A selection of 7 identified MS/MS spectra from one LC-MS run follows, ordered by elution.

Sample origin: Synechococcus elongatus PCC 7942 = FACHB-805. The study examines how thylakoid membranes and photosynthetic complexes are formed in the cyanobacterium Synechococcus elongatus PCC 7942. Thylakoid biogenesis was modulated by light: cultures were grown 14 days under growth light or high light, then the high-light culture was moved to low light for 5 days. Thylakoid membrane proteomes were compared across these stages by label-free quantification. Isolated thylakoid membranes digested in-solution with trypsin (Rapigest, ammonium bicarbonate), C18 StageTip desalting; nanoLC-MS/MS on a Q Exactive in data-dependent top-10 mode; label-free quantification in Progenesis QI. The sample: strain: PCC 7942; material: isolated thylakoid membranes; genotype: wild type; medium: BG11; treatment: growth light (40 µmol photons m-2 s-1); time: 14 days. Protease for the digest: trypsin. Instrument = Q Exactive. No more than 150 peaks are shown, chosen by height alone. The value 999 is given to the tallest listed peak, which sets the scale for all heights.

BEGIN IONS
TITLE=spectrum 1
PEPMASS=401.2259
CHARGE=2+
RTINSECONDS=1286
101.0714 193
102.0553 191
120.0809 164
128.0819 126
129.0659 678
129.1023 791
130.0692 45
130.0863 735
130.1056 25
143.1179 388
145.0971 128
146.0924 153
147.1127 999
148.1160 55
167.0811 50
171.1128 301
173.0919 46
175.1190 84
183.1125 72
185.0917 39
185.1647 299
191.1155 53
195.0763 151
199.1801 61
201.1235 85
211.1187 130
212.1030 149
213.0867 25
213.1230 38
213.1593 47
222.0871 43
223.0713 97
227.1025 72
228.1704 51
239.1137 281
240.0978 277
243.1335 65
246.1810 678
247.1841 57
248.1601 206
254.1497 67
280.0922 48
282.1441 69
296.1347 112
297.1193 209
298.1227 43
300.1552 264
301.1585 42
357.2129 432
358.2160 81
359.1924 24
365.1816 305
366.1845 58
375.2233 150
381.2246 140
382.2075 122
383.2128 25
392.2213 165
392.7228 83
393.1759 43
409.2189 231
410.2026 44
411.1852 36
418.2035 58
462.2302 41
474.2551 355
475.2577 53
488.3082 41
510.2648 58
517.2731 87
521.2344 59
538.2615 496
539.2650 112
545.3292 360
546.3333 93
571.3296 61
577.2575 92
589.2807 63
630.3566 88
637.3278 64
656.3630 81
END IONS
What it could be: {"QQGIEVK": 0.99}
Peaks accounted for:
a(1) 101.07
imm. E 102.06
y(1)-H2O 129.10
y(1)-NH3 130.09
y(1)-H2O iso1 130.11
internal GI-CO 143.12
y(1) 147.11
y(1) iso1 148.12
internal GI 171.11
y(2)-H2O 228.17
b(2)-H2O 239.11
b(2)-NH3 240.10
internal IE 243.13
y(2) 246.18
y(2) iso1 247.18
internal GIE-H2O 282.14
b(3)-H2O 296.13
b(3)-NH3 297.12
b(3)-NH3 iso1 298.12
internal GIE 300.16
internal GIE iso1 301.16
y(3)-H2O 357.21
y(3)-H2O iso1 358.22
y(3) 375.22
prec-H2O^2 392.22
prec-H2O^2 iso1 392.72
b(4)-H2O 409.22
b(4)-NH3 410.20
y(4) 488.31
b(5)-H2O 538.26
b(5)-H2O iso1 539.27
y(5) 545.33
y(5) iso1 546.33
b(6)-H2O 637.33
y(6)-NH3 656.36

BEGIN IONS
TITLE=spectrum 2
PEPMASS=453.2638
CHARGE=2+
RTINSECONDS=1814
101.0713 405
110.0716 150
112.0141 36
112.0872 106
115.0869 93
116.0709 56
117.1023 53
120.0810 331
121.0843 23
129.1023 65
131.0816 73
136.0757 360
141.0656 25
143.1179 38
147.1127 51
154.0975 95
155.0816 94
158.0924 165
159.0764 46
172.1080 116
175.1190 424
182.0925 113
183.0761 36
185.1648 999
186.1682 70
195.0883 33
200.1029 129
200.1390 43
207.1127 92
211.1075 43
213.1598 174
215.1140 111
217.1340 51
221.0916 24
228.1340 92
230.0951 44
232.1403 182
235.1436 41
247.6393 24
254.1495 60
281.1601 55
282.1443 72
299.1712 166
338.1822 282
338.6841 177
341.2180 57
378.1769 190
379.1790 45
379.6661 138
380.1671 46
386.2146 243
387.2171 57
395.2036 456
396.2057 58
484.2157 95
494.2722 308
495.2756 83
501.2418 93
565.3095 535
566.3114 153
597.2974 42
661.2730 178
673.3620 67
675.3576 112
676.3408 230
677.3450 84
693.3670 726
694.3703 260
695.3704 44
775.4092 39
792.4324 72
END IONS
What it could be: {"LVQAVYGR": 0.99}
Peaks accounted for:
imm. Q 101.07
imm. R-NH3 112.09
imm. Y 136.08
y(1)-NH3 158.09
internal QA-CO 172.11
y(1) 175.12
a(2) 185.16
a(2) iso1 186.17
internal QA 200.10
internal VQ-CO 200.14
b(2) 213.16
y(2)-NH3 215.11
internal YG 221.09
internal VQ 228.13
y(2) 232.14
y(4)^2 247.64
internal VQA 299.17
b(3) 341.22
y(3)-NH3 378.18
y(3)-NH3 iso1 379.18
y(3) 395.20
y(3) iso1 396.21
y(4) 494.27
y(4) iso1 495.28
y(5) 565.31
y(5) iso1 566.31
y(6)-NH3 676.34
y(6)-NH3 iso1 677.35
y(6) 693.37
y(6) iso1 694.37
y(6) iso2 695.37
y(7)-NH3 775.41
y(7) 792.43

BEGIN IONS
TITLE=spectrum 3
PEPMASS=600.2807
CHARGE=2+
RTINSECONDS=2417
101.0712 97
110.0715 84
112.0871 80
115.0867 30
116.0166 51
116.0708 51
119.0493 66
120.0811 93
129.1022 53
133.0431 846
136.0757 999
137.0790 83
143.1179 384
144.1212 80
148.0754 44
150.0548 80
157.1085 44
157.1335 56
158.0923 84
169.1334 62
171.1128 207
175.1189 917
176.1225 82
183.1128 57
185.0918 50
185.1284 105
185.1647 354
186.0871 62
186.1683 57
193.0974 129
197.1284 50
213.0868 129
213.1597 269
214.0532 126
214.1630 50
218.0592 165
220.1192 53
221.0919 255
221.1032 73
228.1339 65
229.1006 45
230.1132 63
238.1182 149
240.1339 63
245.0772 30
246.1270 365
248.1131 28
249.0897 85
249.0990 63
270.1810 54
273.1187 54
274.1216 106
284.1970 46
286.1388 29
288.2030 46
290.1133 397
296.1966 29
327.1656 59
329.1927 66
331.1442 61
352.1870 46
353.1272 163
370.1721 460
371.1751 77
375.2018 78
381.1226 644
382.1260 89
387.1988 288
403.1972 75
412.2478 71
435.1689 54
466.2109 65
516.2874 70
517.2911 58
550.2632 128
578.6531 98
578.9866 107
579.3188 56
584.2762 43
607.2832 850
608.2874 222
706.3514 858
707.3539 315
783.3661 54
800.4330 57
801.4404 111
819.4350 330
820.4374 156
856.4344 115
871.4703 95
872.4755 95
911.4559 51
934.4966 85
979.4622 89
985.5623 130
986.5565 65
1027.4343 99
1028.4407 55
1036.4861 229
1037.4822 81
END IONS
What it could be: {"YGC(cam)IVGYPDR": 0.99}
Peaks accounted for:
imm. R-NH3 112.09
imm. C(cam) 133.04
imm. Y 136.08
imm. Y iso1 137.08
y(1)-H2O 157.11
y(1)-NH3 158.09
y(1) 175.12
y(1) iso1 176.12
internal PD-CO 185.09
internal IV-CO 185.16
internal IV-CO iso1 186.17
a(2) 193.10
internal PD 213.09
internal IV 213.16
internal IV iso1 214.16
internal GC(cam) 218.06
b(2) 221.09
internal C(cam)I-CO 246.13
internal IVG 270.18
y(2)-NH3 273.12
internal C(cam)I 274.12
internal GC(cam)I 331.14
a(3) 353.13
y(3)-NH3 370.17
y(3)-NH3 iso1 371.18
b(3) 381.12
b(3) iso1 382.13
y(3) 387.20
y(4) 550.26
y(5) 607.28
y(5) iso1 608.29
y(6) 706.35
y(6) iso1 707.35
y(7) 819.44
y(7) iso1 820.44
y(8) 979.46
y(9) 1036.49
y(9) iso1 1037.48

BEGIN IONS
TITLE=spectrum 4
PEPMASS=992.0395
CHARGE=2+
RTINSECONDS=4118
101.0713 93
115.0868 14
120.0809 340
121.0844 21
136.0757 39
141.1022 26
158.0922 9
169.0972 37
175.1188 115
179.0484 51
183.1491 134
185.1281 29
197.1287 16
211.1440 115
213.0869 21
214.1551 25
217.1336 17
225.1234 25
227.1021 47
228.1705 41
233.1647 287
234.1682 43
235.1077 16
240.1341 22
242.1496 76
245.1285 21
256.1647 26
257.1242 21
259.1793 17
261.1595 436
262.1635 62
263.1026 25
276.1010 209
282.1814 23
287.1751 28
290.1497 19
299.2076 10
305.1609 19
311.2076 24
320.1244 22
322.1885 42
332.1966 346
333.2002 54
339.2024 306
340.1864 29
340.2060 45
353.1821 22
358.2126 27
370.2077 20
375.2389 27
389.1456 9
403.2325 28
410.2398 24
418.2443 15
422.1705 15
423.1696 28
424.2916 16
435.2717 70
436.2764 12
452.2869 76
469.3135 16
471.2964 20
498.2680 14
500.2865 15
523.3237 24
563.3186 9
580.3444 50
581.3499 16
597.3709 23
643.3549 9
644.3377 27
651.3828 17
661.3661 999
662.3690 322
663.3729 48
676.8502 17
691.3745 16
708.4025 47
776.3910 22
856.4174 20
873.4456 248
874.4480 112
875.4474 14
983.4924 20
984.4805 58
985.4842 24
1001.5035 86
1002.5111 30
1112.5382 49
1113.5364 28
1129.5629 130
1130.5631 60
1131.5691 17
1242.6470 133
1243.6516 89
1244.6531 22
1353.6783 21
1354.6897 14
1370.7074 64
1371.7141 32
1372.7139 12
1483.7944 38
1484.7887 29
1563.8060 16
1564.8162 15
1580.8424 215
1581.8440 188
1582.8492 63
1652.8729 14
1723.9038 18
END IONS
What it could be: {"FLAAPLQLQQPDPELFR": 0.99}
Peaks accounted for:
imm. Q 101.07
imm. F 120.08
imm. F iso1 121.08
internal AP-CO 141.10
y(1)-NH3 158.09
internal AP 169.10
y(1) 175.12
internal PL-CO 183.15
internal LA 185.13
internal PL 211.14
internal PD 213.09
internal LQ-CO 214.16
internal PE 227.10
a(2) 233.16
a(2) iso1 234.17
internal AAP 240.13
internal LQ 242.15
internal LAA 256.16
internal QQ 257.12
b(2) 261.16
b(2) iso1 262.16
internal APL 282.18
y(2)-NH3 305.16
y(2) 322.19
b(3) 332.20
b(3) iso1 333.20
internal PLQ 339.20
internal PEL 340.19
internal PLQ iso1 340.21
internal QLQ 370.21
a(4) 375.24
b(4) 403.23
internal APLQ 410.24
y(3)-NH3 418.24
y(3) 435.27
y(3) iso1 436.28
internal PLQL 452.29
internal QLQQ 498.27
b(5) 500.29
internal PLQLQ 580.34
internal PLQLQ iso1 581.35
y(5)-H2O 643.35
y(5)-NH3 644.34
y(5) 661.37
y(5) iso1 662.37
y(5) iso2 663.37
y(11)-H2O^2 676.85
internal PLQLQQ 708.40
y(6) 776.39
y(7)-NH3 856.42
y(7) 873.45
y(7) iso1 874.45
y(7) iso2 875.45
y(8)-H2O 983.49
y(8)-NH3 984.48
y(8)-NH3 iso1 985.48
y(8) 1001.50
y(8) iso1 1002.51
y(9)-NH3 1112.54
y(9)-NH3 iso1 1113.54
y(9) 1129.56
y(9) iso1 1130.56
y(9) iso2 1131.57
y(10) 1242.65
y(10) iso1 1243.65
y(10) iso2 1244.65
y(11)-NH3 1353.68
y(11)-NH3 iso1 1354.69
y(11) 1370.71
y(11) iso1 1371.71
y(11) iso2 1372.71
y(12) 1483.79
y(12) iso1 1484.79
y(13)-NH3 1563.81
y(13)-NH3 iso1 1564.82
y(13) 1580.84
y(13) iso1 1581.84
y(13) iso2 1582.85

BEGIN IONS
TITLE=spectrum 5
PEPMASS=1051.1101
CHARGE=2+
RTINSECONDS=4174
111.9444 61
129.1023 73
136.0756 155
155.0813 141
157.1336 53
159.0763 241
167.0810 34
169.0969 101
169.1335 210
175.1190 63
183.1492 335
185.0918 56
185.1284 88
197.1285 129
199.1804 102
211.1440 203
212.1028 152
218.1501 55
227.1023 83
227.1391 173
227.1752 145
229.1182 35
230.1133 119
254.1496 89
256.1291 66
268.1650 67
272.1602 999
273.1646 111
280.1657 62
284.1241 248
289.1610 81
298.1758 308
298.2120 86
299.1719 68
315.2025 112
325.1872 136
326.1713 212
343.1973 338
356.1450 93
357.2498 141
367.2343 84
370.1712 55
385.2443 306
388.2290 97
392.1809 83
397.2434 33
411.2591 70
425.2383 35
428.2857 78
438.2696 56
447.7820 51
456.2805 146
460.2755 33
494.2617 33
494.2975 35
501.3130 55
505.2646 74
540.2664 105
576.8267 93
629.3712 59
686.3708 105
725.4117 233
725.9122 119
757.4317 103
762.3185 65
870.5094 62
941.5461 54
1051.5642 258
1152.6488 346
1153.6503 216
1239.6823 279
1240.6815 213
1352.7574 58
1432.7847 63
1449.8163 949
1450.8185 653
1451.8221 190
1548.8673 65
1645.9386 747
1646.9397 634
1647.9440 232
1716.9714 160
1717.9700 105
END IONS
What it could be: {"SALIAPVPISPNAIQQIVNR": 0.99}
Peaks accounted for:
internal AL-CO 157.13
b(2) 159.08
internal SP-H2O 167.08
internal AP 169.10
internal PV-CO 169.13
y(1) 175.12
internal PI-CO 183.15
internal SP 185.09
internal AL 185.13
internal PV 197.13
internal LI-CO 199.18
internal PI 211.14
internal PN 212.10
internal LI 227.18
b(3)-H2O 254.15
internal APV 268.17
b(3) 272.16
b(3) iso1 273.16
internal PIS-H2O 280.17
y(2) 289.16
internal PIS 298.18
internal ALI 298.21
internal NAI 299.17
a(4) 357.25
b(4)-H2O 367.23
internal SPNA 370.17
b(4) 385.24
y(3) 388.23
internal VPIS 397.24
a(5) 428.29
b(5)-H2O 438.27
b(5) 456.28
internal PVPIS 494.30
y(4) 501.31
y(10)^2 576.83
y(5) 629.37
y(13)^2 725.41
y(13)^2 iso1 725.91
y(6) 757.43
y(7) 870.51
y(8) 941.55
y(10) 1152.65
y(10) iso1 1153.65
y(11) 1239.68
y(11) iso1 1240.68
y(12) 1352.76
y(13)-NH3 1432.78
y(13) 1449.82
y(13) iso1 1450.82
y(13) iso2 1451.82
y(15) 1645.94
y(15) iso1 1646.94
y(15) iso2 1647.94
y(16) 1716.97
y(16) iso1 1717.97

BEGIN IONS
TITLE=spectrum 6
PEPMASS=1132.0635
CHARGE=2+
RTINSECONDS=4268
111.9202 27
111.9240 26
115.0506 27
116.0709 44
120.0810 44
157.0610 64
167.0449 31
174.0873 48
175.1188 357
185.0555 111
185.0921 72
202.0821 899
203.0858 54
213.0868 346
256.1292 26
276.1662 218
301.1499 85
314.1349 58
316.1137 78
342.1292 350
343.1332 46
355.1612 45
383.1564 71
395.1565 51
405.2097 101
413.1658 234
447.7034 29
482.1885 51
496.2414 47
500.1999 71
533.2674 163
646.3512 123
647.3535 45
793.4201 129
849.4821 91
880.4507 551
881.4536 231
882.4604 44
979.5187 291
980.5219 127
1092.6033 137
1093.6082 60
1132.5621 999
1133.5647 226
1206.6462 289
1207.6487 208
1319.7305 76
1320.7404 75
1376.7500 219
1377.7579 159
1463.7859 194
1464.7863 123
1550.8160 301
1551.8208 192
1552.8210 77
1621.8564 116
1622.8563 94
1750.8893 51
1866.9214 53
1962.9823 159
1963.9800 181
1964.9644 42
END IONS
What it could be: {"SNVPDEASSGLNLVSFLQETR": 0.99}
Peaks accounted for:
imm. F 120.08
a(2) 174.09
y(1) 175.12
b(2)-NH3 185.06
internal PD-CO 185.09
b(2) 202.08
b(2) iso1 203.09
internal PD 213.09
y(2) 276.17
b(3) 301.15
internal DEA 316.11
internal PDE 342.13
internal PDE iso1 343.13
y(3) 405.21
internal PDEA 413.17
internal PDEAS 500.20
y(4) 533.27
y(5) 646.35
y(5) iso1 647.35
y(6) 793.42
y(7) 880.45
y(7) iso1 881.45
y(7) iso2 882.46
y(8) 979.52
y(8) iso1 980.52
y(9) 1092.60
y(9) iso1 1093.61
y(10) 1206.65
y(10) iso1 1207.65
y(11) 1319.73
y(11) iso1 1320.74
y(12) 1376.75
y(12) iso1 1377.76
y(13) 1463.79
y(13) iso1 1464.79
y(14) 1550.82
y(14) iso1 1551.82
y(14) iso2 1552.82
y(15) 1621.86
y(15) iso1 1622.86
y(16) 1750.89
y(18) 1962.98
y(18) iso1 1963.98

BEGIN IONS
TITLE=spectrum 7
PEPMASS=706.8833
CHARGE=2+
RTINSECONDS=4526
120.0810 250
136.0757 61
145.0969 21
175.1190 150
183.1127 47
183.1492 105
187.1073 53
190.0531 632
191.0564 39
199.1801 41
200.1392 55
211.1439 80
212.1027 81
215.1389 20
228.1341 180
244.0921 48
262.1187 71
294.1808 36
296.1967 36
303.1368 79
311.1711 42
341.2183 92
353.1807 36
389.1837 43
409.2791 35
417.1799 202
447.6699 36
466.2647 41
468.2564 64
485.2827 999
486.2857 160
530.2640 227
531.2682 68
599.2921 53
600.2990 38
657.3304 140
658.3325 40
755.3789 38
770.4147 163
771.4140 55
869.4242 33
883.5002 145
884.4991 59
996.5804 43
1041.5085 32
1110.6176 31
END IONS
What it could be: {"(ac)-M(ox)LNLLLGDPNVR": 0.99}
Peaks accounted for:
y(1) 175.12
b(1) 190.05
b(1) iso1 191.06
internal LN-CO 200.14
internal PN 212.10
internal LN 228.13
b(2) 303.14
internal PNV 311.17
internal LNL 341.22
b(3)-CH4SO 353.18
a(3) 389.18
b(3) 417.18
b(4)-CH4SO 466.26
y(4)-NH3 468.26
y(4) 485.28
y(4) iso1 486.29
b(4) 530.26
b(4) iso1 531.27
y(6) 657.33
y(6) iso1 658.33
y(7) 770.41
y(7) iso1 771.41
y(8) 883.50
y(8) iso1 884.50
y(9) 996.58
y(10) 1110.62